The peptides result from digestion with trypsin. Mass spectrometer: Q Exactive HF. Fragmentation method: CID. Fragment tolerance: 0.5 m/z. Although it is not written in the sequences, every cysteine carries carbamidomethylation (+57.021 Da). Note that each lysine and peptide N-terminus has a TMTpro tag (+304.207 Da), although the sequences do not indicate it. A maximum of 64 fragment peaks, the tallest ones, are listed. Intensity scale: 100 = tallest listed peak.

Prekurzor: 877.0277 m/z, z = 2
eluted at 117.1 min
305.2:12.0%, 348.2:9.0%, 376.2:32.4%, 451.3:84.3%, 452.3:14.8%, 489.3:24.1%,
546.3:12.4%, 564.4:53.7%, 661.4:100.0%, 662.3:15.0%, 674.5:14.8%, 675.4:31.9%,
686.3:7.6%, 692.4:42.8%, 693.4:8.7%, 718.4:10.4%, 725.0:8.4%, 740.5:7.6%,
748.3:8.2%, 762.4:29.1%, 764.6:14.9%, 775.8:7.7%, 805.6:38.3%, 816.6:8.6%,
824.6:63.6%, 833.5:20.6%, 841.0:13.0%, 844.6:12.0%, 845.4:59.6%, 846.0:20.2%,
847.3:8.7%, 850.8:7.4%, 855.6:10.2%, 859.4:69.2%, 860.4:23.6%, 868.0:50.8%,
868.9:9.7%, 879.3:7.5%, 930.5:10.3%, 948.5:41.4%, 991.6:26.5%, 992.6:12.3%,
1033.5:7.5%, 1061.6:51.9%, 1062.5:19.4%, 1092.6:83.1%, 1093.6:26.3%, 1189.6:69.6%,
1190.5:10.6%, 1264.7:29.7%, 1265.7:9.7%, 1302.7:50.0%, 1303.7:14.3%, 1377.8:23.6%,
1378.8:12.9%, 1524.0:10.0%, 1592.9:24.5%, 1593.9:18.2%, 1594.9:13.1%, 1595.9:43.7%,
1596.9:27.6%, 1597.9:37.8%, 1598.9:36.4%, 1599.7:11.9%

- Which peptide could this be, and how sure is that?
  1) ALGDTWLQIK 0.99

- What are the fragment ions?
  m/z 348.2: a1
m/z 376.2: b1
m/z 451.3: y1
m/z 452.3: y1 13C
m/z 489.3: b2
m/z 546.3: b3
m/z 564.4: y2
m/z 661.4: b4
m/z 662.3: b4 13C
m/z 675.4: y3-NH3
m/z 692.4: y3
m/z 693.4: y3 13C
m/z 762.4: b5
m/z 805.6: y4
m/z 868.0: parent-H2O++
m/z 930.5: b6-H2O
m/z 948.5: b6
m/z 991.6: y5
m/z 992.6: y5 13C
m/z 1033.5: a7
m/z 1061.6: b7
m/z 1062.5: b7 13C
m/z 1092.6: y6
m/z 1093.6: y6 13C
m/z 1189.6: b8
m/z 1190.5: b8 13C
m/z 1264.7: y8
m/z 1265.7: y8 13C
m/z 1302.7: b9
m/z 1303.7: b9 13C
m/z 1377.8: y9
m/z 1378.8: y9 13C